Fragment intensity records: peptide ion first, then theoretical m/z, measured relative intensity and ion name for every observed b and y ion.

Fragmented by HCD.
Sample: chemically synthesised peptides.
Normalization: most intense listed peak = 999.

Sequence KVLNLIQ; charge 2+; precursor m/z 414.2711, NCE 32
<pre>
147.076 [999] <y1+>
260.160 [60] <y2+>
341.255 [70] <b3+>
455.298 [110] <b4+>
568.382 [400] <b5+>
681.466 [80] <b6+>
</pre>

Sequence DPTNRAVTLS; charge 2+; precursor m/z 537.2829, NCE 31
<pre>
106.050 [190] <y1+>
213.087 [90] <b2+>
219.134 [360] <y2+>
314.135 [50] <b3+>
320.182 [150] <y3+>
328.162 [120] <b6++>
377.696 [210] <b7++>
428.220 [430] <b8++>
479.769 [50] <y9++>
484.762 [100] <b9++>
584.279 [50] <b5+>
655.316 [160] <b6+>
754.384 [529] <b7+>
760.431 [130] <y7+>
855.432 [999] <b8+>
861.479 [200] <y8+>
968.516 [140] <b9+>
</pre>

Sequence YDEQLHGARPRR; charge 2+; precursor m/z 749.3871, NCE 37
<pre>
175.119 [999] <y1+>
279.098 [100] <b2+>
408.140 [100] <b3+>
425.249 [40] <y7++>
428.273 [80] <y3+>
536.199 [110] <b4+>
545.821 [60] <y9++>
610.342 [290] <y10++>
649.283 [40] <b5+>
662.331 [90] <b11++>
786.342 [60] <b6+>
843.363 [40] <b7+>
1070.501 [70] <b9+>
1323.655 [150] <b11+>
</pre>

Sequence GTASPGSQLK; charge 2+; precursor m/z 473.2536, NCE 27
<pre>
147.113 [103] <y1+>
159.076 [220] <b2+>
230.114 [29] <b3+>
260.197 [15] <y2+>
315.184 [382] <y6++>
317.146 [147] <b4+>
358.701 [88] <y7++>
475.287 [15] <y4+>
532.309 [88] <y5+>
629.362 [999] <y6+>
716.394 [279] <y7+>
787.431 [279] <y8+>
799.394 [44] <b9+>
</pre>

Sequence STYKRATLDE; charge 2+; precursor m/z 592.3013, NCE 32
<pre>
148.060 [270] <y1+>
189.087 [290] <b2+>
263.087 [440] <y2+>
376.171 [70] <y3+>
404.719 [120] <b7++>
461.261 [130] <b8++>
498.261 [410] <y8++>
518.775 [999] <b9++>
548.785 [310] <y9++>
636.346 [90] <b5+>
704.357 [310] <y6+>
707.383 [90] <b6+>
808.431 [190] <b7+>
832.452 [619] <y7+>
921.515 [200] <b8+>
995.516 [709] <y8+>
1036.542 [270] <b9+>
</pre>

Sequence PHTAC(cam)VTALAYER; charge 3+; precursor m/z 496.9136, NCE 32
<pre>
175.119 [170] <y1+>
235.119 [210] <b2+>
284.121 [130] <b5++>
304.162 [80] <y2+>
326.177 [40] <y5++>
333.655 [20] <b6++>
336.167 [40] <b3+>
384.179 [150] <b7++>
407.204 [100] <b4+>
419.697 [30] <b8++>
467.225 [430] <y3+>
538.262 [999] <y4+>
567.234 [370] <b5+>
651.346 [639] <y5+>
666.303 [170] <b6+>
722.383 [569] <y6+>
767.350 [60] <b7+>
823.431 [290] <y7+>
838.388 [230] <b8+>
951.472 [20] <b9+>
</pre>

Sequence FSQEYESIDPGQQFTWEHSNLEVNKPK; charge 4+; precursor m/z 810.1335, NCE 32
<pre>
147.113 [120] <y1+>
235.108 [110] <b2+>
244.166 [859] <y2+>
363.166 [140] <b3+>
372.261 [160] <y3+>
486.303 [190] <y4+>
492.209 [360] <b4+>
514.790 [30] <y9++>
583.320 [230] <y10++>
585.372 [200] <y5+>
655.272 [210] <b5+>
662.334 [20] <y16+++>
681.341 [20] <y17+++>
713.692 [999] <y18+++>
740.881 [190] <y12++>
752.034 [60] <y19+++>
784.315 [180] <b6+>
791.405 [370] <y13++>
864.939 [440] <y14++>
871.347 [130] <b7+>
928.968 [270] <y15++>
941.541 [120] <y8+>
992.997 [100] <y16++>
1021.508 [290] <y17++>
1028.573 [260] <y9+>
1070.035 [759] <y18++>
1099.458 [80] <b9+>
1127.548 [150] <y19++>
1165.632 [190] <y10+>
1227.606 [60] <y21++>
1253.532 [20] <b11+>
1294.675 [100] <y11+>
1381.591 [20] <b12+>
1480.754 [110] <y12+>
1581.802 [50] <y13+>
1728.870 [20] <y14+>
</pre>

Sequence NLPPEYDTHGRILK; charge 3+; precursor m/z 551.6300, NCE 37
<pre>
147.113 [180] <y1+>
228.134 [160] <b2+>
260.197 [120] <y2+>
325.187 [40] <b3+>
362.235 [70] <y6++>
373.281 [20] <y3+>
412.759 [130] <y7++>
470.272 [40] <y8++>
551.804 [230] <y9++>
586.404 [260] <y5+>
616.325 [150] <y10++>
664.852 [999] <y11++>
713.378 [779] <y12++>
723.462 [160] <y6+>
824.510 [260] <y7+>
939.537 [150] <y8+>
1102.600 [180] <y9+>
1231.643 [110] <y10+>
1328.696 [160] <y11+>
</pre>

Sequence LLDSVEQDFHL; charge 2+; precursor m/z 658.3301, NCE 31
<pre>
132.102 [100] <y1+>
227.175 [370] <b2+>
269.161 [290] <y2+>
342.202 [160] <b3+>
416.229 [180] <y3+>
429.234 [140] <b4+>
531.256 [150] <y4+>
788.357 [659] <y6+>
887.426 [230] <y7+>
974.458 [370] <y8+>
1089.485 [999] <y9+>
1202.569 [130] <y10+>
</pre>

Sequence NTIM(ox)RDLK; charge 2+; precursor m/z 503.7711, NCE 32
<pre>
147.113 [400] <y1+>
216.098 [260] <b2+>
260.197 [999] <y2+>
329.182 [20] <b3+>
374.176 [40] <b6++>
375.224 [20] <y3+>
396.226 [70] <y6++>
446.750 [140] <y7++>
531.325 [70] <y4+>
678.360 [180] <y5+>
747.345 [689] <b6+>
791.444 [270] <y6+>
860.429 [140] <b7+>
892.492 [40] <y7+>
</pre>

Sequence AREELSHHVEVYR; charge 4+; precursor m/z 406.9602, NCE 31
<pre>
175.119 [290] <y1+>
179.098 [40] <b3++>
219.129 [20] <y3++>
228.146 [180] <b2+>
243.619 [50] <b4++>
313.831 [20] <y7+++>
320.826 [20] <b8+++>
333.184 [10] <y5++>
338.182 [490] <y2+>
342.842 [30] <y8+++>
357.188 [270] <b3+>
380.537 [10] <y9+++>
396.863 [20] <b10+++>
401.714 [420] <y6++>
412.206 [40] <b7++>
437.251 [539] <y3+>
470.243 [260] <y7++>
480.736 [260] <b8++>
486.231 [999] <b4+>
513.759 [250] <y8++>
518.599 [10] <y12+++>
530.270 [60] <b9++>
566.293 [569] <y4+>
570.301 [50] <y9++>
594.791 [70] <b10++>
599.315 [110] <b5+>
665.362 [529] <y5+>
686.347 [70] <b6+>
777.395 [30] <y12++>
802.421 [629] <y6+>
823.406 [460] <b7+>
</pre>

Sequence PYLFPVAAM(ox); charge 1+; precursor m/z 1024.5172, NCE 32
<pre>
166.053 [180] <y1+>
237.090 [130] <y2+>
261.123 [619] <b2+>
308.127 [280] <y3+>
374.207 [859] <b3+>
407.196 [40] <y4+>
504.249 [999] <y5+>
521.276 [290] <b4+>
618.329 [150] <b5+>
651.317 [160] <y6+>
717.397 [70] <b6+>
788.434 [70] <b7+>
859.471 [40] <b8+>
</pre>